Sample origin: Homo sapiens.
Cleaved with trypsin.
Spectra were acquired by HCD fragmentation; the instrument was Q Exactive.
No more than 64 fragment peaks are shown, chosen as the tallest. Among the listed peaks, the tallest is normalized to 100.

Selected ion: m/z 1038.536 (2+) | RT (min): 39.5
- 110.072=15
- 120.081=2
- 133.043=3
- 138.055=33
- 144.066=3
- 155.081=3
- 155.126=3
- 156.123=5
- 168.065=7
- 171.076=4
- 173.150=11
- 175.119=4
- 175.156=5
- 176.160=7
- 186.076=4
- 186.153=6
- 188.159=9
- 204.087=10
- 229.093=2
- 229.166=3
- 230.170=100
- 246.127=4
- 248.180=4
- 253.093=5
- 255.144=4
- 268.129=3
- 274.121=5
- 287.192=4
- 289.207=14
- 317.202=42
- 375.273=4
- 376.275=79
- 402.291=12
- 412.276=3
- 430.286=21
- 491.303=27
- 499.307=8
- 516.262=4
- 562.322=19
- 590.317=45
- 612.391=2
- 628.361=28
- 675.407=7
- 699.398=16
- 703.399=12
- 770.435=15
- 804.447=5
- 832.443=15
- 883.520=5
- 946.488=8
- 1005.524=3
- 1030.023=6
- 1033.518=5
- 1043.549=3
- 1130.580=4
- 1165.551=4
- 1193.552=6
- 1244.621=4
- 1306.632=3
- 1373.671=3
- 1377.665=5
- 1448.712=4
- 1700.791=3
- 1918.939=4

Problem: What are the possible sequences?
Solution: [+229.1629]-SLC[+57.0215]IENSC[+57.0215]IAAHDK[+229.1629] (99%)

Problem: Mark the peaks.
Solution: y1 376.275, y2 491.303, y3 628.361, y4 699.398, y5 770.435, y6 883.520, y7 1043.549, y8 1130.580, y9 1244.621, y10 1373.671, b1 317.202, b2 430.286, b3 590.317, b4 703.399, b5 832.443, b6 946.488, b7 1033.518, b8 1193.552, b9 1306.632, b10 1377.665, b11 1448.712, b13 1700.791, b2-H2O 412.276, a1 289.207, a2 402.291, a3 562.322, a4 675.407, a5 804.447, a7 1005.524, a8 1165.551, precursor-NH3++ 1030.023, int(LC[+57.0215]-CO) 246.127, int(HD) 253.093, int(LC[+57.0215]) 274.121, imm H 110.072, imm C(cam) 133.043, whole tag 230.170

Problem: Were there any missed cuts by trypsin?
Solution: No missed cleavages.

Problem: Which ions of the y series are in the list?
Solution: y1, y2, y3, y4, y5, y6, y7, y8, y9 and y10.

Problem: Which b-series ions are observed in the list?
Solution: b1, b2, b3, b4, b5, b6, b7, b8, b9, b10, b11 and b13.

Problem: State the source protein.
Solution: Transforming growth factor-beta-induced protein ig-h3 (TGFBI, Q15582), residues 471 to 484.